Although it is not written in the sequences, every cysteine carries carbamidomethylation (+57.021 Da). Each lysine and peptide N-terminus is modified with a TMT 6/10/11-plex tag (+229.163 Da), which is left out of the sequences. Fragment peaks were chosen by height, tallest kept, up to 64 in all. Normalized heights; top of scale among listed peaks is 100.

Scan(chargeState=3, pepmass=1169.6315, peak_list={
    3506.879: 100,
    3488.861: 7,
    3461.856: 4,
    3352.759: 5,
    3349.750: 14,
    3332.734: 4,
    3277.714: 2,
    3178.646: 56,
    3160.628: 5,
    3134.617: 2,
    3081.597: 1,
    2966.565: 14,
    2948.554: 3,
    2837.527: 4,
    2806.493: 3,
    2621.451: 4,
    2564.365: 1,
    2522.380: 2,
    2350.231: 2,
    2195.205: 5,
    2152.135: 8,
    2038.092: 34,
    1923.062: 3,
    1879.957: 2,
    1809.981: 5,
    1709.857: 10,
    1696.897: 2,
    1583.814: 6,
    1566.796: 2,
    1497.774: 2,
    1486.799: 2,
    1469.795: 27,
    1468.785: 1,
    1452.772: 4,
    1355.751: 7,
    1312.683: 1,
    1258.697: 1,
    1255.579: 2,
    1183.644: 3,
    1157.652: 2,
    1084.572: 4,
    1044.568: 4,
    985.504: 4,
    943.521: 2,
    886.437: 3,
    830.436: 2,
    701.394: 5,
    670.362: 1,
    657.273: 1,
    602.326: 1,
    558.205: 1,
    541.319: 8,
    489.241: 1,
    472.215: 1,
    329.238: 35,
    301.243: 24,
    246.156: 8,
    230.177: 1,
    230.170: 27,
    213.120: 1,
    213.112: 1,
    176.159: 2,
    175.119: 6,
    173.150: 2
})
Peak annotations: 175.12 (y1), 246.16 (y2), 489.24 (y4), 602.33 (y5), 701.39 (y6), 830.44 (y7), 943.52 (y8), 1044.57 (y9), 1157.65 (y10), 1258.70 (y11), 1355.75 (y12), 1469.80 (y13), 2195.21 (y19), 2522.38 (y22), 2621.45 (y23), 2837.53 (y25), 2966.57 (y26), 3081.60 (y27), 3178.65 (y28), 329.24 (b1), 541.32 (b3), 670.36 (b4), 886.44 (b6), 985.50 (b7), 1084.57 (b8), 1183.64 (b9), 1312.68 (b10), 1468.79 (b11), 1583.81 (b12), 1696.90 (b13), 1809.98 (b14), 1923.06 (b15), 2038.09 (b16), 2152.14 (b17), 2350.23 (b19), 2564.37 (b21), 2806.49 (b23), 472.22 (y4-NH3), 1452.77 (y13-NH3), 2948.55 (y26-H2O), 3160.63 (y28-H2O), 1566.80 (b12-NH3), 301.24 (a1), 3506.88 (parent), 558.21 (PDESE internal), 657.27 (PDESEV internal), 230.17 (cleaved tag)
First choice: VPDESEVVVERDIILDNPTLTLEVLNEAR
Conf.: 99%
Mods: only the fixed ones | Chemical formula: C150[13C]4H257N38[15N]O53 | Calculated monoisotopic mass: 3505.8718 Da | Precursor mass error: +0.2 ppm | Share of listed intensity explained: 88% | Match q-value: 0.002 | Source protein: Protein-glutamine gamma-glutamyltransferase E (TGM3, Q08188) | Position in protein: 578-606 | Taxon: Homo sapiens | Order not fixed by the main ion series: S5-E6, N26-E27

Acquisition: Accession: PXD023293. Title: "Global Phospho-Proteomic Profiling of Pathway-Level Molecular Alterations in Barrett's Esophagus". Sample species: Homo sapiens. The digest was prepared with trypsin. Which instrument? Q Exactive HF-X. Fragment peaks have been charge-reduced to 1+ wherever their charge could be determined.